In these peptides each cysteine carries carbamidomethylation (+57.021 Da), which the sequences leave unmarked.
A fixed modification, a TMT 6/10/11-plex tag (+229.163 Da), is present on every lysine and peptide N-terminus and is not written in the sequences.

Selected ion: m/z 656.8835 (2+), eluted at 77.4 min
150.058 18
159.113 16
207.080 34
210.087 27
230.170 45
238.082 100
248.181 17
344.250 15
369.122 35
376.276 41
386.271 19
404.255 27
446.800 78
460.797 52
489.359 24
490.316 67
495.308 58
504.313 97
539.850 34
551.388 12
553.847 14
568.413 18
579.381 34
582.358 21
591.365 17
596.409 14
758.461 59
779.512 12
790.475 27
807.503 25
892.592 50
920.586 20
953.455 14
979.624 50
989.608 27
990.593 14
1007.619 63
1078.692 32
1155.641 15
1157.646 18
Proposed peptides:
* RPIPGGLSVGM (99%)
Mods: only the fixed ones
Share of listed intensity explained: 54%
Cleavages seen: 7 of 10
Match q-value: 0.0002
Assigned peaks:
150.058 18 y1+
159.113 16 ?
207.080 34 y2+
210.087 27 ?
230.170 45 cleaved tag
238.082 100 ?
248.181 17 ?
344.250 15 ?
369.122 35 ?
376.276 41 ?
386.271 19 b1+
404.255 27 b6++
446.800 78 ?
460.797 52 b7++
489.359 24 ?
490.316 67 ?
495.308 58 b8-H2O++
504.313 97 b8++
539.850 34 ?
551.388 12 ?
553.847 14 b9++
568.413 18 a3+
579.381 34 b3-NH3+
582.358 21 b10++
591.365 17 ?
596.409 14 b3+
758.461 59 ?
779.512 12 a6+
790.475 27 b6-NH3+
807.503 25 b6+
892.592 50 a7+
920.586 20 b7+
953.455 14 ?
979.624 50 a8+
989.608 27 b8-H2O+
990.593 14 b8-NH3+
1007.619 63 b8+
1078.692 32 ?
1155.641 15 ?
1157.646 18 ?

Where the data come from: The sample derives from Mus musculus. The sample: material: jejunal tissue. Peptides were produced with trypsin as the protease. Mass spectrometer: Orbitrap Fusion Lumos. Fragmentation method: HCD.